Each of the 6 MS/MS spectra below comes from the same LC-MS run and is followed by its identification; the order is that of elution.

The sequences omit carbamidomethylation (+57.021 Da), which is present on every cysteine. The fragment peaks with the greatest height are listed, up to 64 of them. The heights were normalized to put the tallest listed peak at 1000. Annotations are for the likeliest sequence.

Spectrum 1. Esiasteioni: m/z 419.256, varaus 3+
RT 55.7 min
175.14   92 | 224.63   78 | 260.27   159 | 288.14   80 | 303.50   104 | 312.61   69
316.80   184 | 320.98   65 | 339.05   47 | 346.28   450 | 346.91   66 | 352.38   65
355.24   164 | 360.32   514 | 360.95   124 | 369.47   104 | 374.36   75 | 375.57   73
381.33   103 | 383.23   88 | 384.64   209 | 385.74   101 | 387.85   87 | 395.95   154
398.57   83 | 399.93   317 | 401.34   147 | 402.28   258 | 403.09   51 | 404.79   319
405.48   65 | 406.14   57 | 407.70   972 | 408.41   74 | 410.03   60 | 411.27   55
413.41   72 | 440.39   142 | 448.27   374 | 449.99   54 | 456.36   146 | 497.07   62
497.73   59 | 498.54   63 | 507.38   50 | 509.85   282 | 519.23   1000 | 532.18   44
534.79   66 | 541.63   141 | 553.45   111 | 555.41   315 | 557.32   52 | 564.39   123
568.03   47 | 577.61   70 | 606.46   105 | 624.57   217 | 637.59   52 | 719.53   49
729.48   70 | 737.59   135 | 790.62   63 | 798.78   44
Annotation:
* 175.14 = y1 +R
* 288.14 = y2 +L
* 448.27 = y3 +C
* 224.63 = y3^2+
* 519.23 = y4 +A
* 316.80 = y5^2+ +L
* 360.32 = y6^2+ +S
* 564.39 = y10^2+
* 440.39 = b4
* 624.57 = b6 +PS
* 737.59 = b7 +L
* 369.47 = b7^2+
* 404.79 = b8^2+ +A
* 541.63 = b10^2+ +CL
* 399.93 = y7-H2O^2+
* 456.36 = y8-H2O^2+
* 555.41 = y10-H2O^2+
* 606.46 = b6-H2O
* 790.62 = b8-H2O
* 395.95 = b8-H2O^2+
* 260.27 = b5-H2O^2+ or y4^2+
Best candidate: KVVLPSLACLR
Posterior probability: 0.99
Modifications: only the fixed ones
Theoretical neutral mass: 1254.7482 Da

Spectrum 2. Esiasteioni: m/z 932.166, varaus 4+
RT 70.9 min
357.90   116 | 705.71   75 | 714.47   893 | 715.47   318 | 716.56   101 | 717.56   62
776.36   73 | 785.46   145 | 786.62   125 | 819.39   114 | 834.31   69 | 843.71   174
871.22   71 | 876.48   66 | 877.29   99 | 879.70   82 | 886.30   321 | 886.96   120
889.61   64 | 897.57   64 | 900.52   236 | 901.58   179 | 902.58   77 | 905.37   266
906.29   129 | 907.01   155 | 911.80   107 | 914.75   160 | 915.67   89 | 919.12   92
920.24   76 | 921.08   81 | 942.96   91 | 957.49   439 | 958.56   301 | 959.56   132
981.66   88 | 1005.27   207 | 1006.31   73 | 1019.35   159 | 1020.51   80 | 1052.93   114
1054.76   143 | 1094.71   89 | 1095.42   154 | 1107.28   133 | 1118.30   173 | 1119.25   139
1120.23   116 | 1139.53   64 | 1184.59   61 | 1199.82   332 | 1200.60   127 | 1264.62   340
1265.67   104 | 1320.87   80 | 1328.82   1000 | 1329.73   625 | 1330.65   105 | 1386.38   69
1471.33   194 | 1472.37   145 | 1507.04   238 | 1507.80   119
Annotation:
* 714.47 = y6
* 357.90 = y6^2+
* 785.46 = y7 +A
* 900.52 = y8 +D
* 957.49 = y9 +G
* 1094.71 = y29^3+
* 776.36 = b7
* 905.37 = b8 +E
* 1118.30 = b20^2+
* 1199.82 = b21^2+ +Y
* 1471.33 = b26^2+
* 1507.04 = b27^2+ +A
* 1328.82 = b23^2+ or y12
* 715.47 = y6 M+1
* 906.29 = b8 M+1
* 958.56 = y9 M+1
Best candidate: AEDEPYAEPYADYGGLQEHVYEEIGDAPELEAR
Posterior probability: 0.90
Modifications: none
Theoretical neutral mass: 3724.6329 Da
Organism: Mus musculus

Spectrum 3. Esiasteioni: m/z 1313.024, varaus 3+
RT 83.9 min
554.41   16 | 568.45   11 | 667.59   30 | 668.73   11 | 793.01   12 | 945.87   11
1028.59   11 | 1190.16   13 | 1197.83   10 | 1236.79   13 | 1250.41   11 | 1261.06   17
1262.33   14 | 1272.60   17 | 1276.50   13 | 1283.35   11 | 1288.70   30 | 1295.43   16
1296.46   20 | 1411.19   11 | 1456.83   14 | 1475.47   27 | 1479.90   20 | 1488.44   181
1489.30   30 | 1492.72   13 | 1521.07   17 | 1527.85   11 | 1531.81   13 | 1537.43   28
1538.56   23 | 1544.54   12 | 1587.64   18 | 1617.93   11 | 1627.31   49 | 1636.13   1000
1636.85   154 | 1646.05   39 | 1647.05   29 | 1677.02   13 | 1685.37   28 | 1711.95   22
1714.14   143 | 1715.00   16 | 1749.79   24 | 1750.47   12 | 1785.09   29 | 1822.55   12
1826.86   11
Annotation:
* 1488.44 = y27^2+
* 1636.13 = y30^2+ +PVV
* 1685.37 = y31^2+ +V
* 1714.14 = y32^2+ +G
* 1749.79 = y33^2+ +A
* 1785.09 = y34^2+ +A
* 667.59 = b8
* 668.73 = b8 M+1
Best candidate: AIAIAAGVPVVPGTDSPISSLHEAHEFSNTFGFPIIFK
Posterior probability: 0.90
Modifications: none
Theoretical neutral mass: 3936.0462 Da

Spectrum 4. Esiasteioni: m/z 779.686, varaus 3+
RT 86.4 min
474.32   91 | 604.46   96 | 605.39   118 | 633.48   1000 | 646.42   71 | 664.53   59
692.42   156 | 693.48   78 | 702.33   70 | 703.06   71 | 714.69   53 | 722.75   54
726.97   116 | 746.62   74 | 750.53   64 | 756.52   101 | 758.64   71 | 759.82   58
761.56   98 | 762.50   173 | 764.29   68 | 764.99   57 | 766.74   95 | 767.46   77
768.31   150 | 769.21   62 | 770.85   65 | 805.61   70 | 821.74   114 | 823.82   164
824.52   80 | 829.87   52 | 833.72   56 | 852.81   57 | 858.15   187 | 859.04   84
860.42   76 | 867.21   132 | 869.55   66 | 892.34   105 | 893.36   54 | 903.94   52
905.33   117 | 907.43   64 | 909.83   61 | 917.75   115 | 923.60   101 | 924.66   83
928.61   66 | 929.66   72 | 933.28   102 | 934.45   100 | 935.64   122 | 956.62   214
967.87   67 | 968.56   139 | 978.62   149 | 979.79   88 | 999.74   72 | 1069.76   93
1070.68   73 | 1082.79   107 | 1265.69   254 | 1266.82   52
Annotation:
* 474.32 = y4
* 605.39 = y5 +M
* 692.42 = y6 +S
* 805.61 = y7 +L
* 1069.76 = y16^2+
* 860.42 = b6
* 702.33 = b10^2+
* 766.74 = b11^2+ +E
* 823.82 = b12^2+ +L
* 867.21 = b13^2+ +S
* 858.15 = b13-H2O^2+
* 923.60 = b14-H2O^2+
Best candidate: QAWCWQDEWIELSMADIR
Posterior probability: 0.90
Modifications: only the fixed ones
Theoretical neutral mass: 2336.0354 Da
Organism: Mus musculus

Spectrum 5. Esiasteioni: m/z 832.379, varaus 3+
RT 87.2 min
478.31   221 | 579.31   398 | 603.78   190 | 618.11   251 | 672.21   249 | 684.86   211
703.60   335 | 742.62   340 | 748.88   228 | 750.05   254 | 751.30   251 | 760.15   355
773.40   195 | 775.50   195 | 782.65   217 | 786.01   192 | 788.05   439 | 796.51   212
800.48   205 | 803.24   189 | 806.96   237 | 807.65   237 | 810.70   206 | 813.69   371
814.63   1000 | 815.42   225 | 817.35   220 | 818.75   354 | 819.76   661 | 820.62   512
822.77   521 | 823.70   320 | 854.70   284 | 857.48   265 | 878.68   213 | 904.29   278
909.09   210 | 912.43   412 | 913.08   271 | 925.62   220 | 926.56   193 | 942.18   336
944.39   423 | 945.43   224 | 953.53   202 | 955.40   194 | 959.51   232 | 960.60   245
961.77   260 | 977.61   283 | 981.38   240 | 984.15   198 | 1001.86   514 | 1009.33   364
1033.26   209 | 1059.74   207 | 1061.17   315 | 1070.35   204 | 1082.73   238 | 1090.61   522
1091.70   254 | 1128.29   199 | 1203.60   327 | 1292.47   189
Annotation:
* 478.31 = y4
* 579.31 = y5 +T
* 742.62 = y6 +Y
* 857.48 = y7 +D
* 944.39 = y8 +S
* 1292.47 = y11 +GCM
* 703.60 = y12^2+ +L
* 760.15 = y13^2+ +L
* 912.43 = y16^2+ +YAA
* 1070.35 = y19^2+ +SEV
* 672.21 = b6
* 977.61 = b9 +YAA
* 1090.61 = b10 +L
* 1203.60 = b11 +L
* 819.76 = b15^2+
* 1009.33 = b18^2+ +DYT
* 817.35 = b7-H2O
* 945.43 = y8 M+1
* 1091.70 = b10 M+1
Best candidate: ENISEVYAALLGCMSDYTTDSR
Posterior probability: 0.90
Modifications: only the fixed ones
Theoretical neutral mass: 2494.0992 Da
Organism: Mus musculus

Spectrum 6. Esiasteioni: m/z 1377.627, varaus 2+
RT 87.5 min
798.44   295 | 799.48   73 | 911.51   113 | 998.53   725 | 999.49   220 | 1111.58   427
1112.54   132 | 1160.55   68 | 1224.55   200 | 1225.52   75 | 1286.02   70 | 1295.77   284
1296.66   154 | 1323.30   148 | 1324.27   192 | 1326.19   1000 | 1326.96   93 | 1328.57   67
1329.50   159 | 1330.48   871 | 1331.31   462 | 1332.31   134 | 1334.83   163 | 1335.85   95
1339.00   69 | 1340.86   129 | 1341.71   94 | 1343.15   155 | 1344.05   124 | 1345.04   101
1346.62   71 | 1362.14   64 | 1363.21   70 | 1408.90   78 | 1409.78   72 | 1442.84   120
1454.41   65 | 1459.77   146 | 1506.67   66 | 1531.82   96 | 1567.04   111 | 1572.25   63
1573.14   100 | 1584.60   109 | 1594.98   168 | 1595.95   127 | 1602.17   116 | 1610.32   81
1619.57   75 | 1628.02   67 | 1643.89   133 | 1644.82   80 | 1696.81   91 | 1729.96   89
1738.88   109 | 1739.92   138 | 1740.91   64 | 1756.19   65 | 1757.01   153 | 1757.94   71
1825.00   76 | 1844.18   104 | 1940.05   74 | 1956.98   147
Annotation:
* 798.44 = y6
* 911.51 = y7 +L
* 998.53 = y8 +S
* 1111.58 = y9 +L
* 1224.55 = y10 +L
* 1295.77 = y11 +A
* 1408.90 = y12 +L
* 1594.98 = y13 +W
* 1160.55 = b11
* 1346.62 = b12 +W
* 1459.77 = b13 +L
* 1643.89 = b15 +AL
* 1757.01 = b16 +L
* 1956.98 = b18 +SL
* 1328.57 = b12-H2O
* 1738.88 = b16-H2O
* 1739.92 = b16-NH3
* 1940.05 = b18-NH3
* 799.48 = y6 M+1
* 999.49 = y8 M+1
* 1112.54 = y9 M+1
* 1225.52 = y10 M+1
* 1296.66 = y11 M+1
* 1409.78 = y12 M+1
* 1595.95 = y13 M+1
* 1644.82 = b15 M+1
* 1740.91 = b16-NH3 M+1
* 1757.94 = b16 M+1
Best candidate: LAAATEQDMNDWLALLSLSCCESR
Posterior probability: 0.90
Modifications: only the fixed ones
Theoretical neutral mass: 2753.2459 Da
Organism: Mus musculus

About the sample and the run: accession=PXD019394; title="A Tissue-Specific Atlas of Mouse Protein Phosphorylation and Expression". The sample is from Mus musculus. The sample: run type: fraction series; material: brain; extract: whole proteome, in-gel tryptic digest; fraction: 4. The peptides result from digestion with trypsin. MS2 spectra: CID, acquired on LTQ Orbitrap. The fragment scans are low resolution (about ±0.5 m/z).